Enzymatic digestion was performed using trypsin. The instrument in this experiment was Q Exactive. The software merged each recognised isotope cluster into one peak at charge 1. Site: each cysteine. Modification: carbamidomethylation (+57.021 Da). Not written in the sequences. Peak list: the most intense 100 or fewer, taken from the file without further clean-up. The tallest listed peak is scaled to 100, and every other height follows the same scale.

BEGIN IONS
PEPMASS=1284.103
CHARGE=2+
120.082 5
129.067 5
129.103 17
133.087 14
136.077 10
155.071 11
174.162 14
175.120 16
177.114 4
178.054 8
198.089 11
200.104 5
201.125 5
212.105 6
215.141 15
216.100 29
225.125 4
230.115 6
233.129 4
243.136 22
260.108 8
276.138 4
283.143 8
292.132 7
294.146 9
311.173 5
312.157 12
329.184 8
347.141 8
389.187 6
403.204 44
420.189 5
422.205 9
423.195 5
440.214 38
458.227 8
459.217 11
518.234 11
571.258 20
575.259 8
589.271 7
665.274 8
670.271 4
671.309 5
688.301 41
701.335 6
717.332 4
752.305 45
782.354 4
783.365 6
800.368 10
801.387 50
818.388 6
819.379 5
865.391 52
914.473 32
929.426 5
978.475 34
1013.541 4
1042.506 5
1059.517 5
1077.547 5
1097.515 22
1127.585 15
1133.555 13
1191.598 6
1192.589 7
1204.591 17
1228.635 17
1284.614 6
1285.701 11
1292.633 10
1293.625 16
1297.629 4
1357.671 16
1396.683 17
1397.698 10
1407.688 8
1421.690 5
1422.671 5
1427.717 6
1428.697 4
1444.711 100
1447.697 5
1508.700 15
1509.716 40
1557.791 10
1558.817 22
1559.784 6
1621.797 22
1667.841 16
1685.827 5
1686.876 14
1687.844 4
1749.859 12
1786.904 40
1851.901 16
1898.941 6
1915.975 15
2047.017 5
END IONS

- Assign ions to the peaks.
  y1 (175.120) | a2 (215.141) | b2-H2O (225.125) | b2 (243.136) | internal LSQ-H2O (311.173) | b3-H2O (312.157) | internal LSQ (329.184) | internal SQM (347.141) | y3 (403.204) | b4-H2O (440.214) | b4 (458.227) | y4 (518.234) | b5-H2O (571.258) | b5 (589.271) | y5 (665.274) | y6-CH4SO (688.301) | b6 (717.332) | y6 (752.305) | b7-H2O (800.368) | y7-CH4SO (801.387) | b7 (818.388) | y7 (865.391) | y8-CH4SO (914.473) | b8-NH3 (929.426) | y8 (978.475) | y9-CH4SO (1013.541) | b9-NH3 (1042.506) | b9 (1059.517) | y9 (1077.547) | y10-CH4SO (1127.585) | y10 (1191.598) | y11-CH4SO (1228.635) | y11 (1292.633) | y12 (1421.690) | y13-CH4SO (1444.711) | y13 (1508.700) | y14-CH4SO (1557.791) | y14 (1621.797) | b15-NH3 (1685.827) | y15 (1749.859) | y16-CH4SO (1786.904)

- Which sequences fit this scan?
  ELSQMQTQISETNVILSM[+15.9949]DNNR [very strong, 99%]

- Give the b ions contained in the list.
  b2, b4, b5, b6, b7 and b9.

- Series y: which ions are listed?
  y1, y3, y4, y5, y6, y7, y8, y9, y10, y11, y12, y13, y14 and y15.

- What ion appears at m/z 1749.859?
  At m/z 1749.859 the ion is y15, which denotes the last 15 residues (QISETNVILSMDNNR), charge 1+.